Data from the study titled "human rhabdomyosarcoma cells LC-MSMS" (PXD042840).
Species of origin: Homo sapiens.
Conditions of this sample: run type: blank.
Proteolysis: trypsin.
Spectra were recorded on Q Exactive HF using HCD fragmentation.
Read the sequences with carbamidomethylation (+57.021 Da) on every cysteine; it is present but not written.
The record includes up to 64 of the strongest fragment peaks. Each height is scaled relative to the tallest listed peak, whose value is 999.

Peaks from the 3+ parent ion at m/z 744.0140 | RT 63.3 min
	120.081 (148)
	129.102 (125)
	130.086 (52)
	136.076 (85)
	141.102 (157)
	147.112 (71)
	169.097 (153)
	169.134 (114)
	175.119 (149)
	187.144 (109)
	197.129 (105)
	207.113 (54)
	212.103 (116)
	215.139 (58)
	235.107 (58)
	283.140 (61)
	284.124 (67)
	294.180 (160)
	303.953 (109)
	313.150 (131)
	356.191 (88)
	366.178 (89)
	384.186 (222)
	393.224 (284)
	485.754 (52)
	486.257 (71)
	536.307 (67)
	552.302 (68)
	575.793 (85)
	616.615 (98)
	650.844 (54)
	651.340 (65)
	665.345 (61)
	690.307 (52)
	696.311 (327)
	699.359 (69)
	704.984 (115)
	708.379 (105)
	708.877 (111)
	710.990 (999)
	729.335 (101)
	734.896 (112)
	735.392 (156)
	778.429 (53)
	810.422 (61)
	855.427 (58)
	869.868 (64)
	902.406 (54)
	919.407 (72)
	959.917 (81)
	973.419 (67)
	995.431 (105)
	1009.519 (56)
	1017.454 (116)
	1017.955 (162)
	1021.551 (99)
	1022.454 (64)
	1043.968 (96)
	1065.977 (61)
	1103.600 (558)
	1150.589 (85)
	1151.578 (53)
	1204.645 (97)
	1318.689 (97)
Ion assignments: 175.119 (y(1)), 393.224 (y(3)), 855.427 (y(7)), 1150.589 (y(10)), 575.793 (y(10)++), 1017.454 (y(18)++), 1065.977 (y(19)++), 710.990 (y(19)+++), 197.129 (b(2)), 384.186 (y(6)-NH3++), 973.419 (y(17)-NH3++), 169.134 (a(2)), 284.124 (internal PAD), 120.081 (imm F), 136.076 (imm Y), 1017.955 (y(18)++ iso1)
Candidates:
  VPADTEVVCAPPTAYIDFAR with a calcium ion in place of two protons (+37.947 Da) (unlocalised) 40%
  anything else 60%